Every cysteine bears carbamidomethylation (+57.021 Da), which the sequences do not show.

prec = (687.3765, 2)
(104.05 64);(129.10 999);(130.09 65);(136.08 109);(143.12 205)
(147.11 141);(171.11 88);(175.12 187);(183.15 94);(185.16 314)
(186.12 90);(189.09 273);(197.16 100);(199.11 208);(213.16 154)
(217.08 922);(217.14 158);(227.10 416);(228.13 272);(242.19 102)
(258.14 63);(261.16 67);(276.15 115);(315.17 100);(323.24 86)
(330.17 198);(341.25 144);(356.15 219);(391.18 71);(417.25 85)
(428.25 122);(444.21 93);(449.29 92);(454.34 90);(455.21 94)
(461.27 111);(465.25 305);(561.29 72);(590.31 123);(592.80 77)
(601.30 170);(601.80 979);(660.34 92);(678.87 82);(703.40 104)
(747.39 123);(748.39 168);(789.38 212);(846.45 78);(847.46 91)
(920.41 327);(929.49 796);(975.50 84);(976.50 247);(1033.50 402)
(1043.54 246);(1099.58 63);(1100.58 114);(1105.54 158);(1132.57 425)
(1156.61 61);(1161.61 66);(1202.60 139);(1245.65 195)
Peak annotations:
104.05: imm(M)
175.12: y1
242.19: b2
323.24: b3-H2O
341.25: b3
417.25: y3
454.34: b4
660.34: y5
678.87: precursor-NH3^2
789.38: y6
920.41: y7
1033.50: y8
1132.57: y9
1245.65: y10
Leading candidate: KLVLMEQDLER [99%]
Mods: none
Backbone bonds with an ion: 8 of 10
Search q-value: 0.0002
Source protein: Tropomyosin (PSYICH_LOCUS13789, A0A9P0D7Y7)
Residues: 168-178
Neutral mass: 1372.738 Da
Stretches of unproven order: Q7-D8, L9-E10
Probably co-isolated: SEINPEIESLNK (2+), giving y1 147.11, b2 217.08, y2 261.16, b3 330.17, b4 444.21, y4 461.27, y5 590.31, y6 703.40, y8 929.49, y9 1043.54

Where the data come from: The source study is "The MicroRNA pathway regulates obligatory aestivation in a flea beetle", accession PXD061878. The biological source of the sample is Psylliodes chrysocephalus. Conditions of this sample: material: whole body, adult females (pool of 4). Cleaved with trypsin. The mass spectrometer used was Q Exactive, with HCD as the fragmentation method.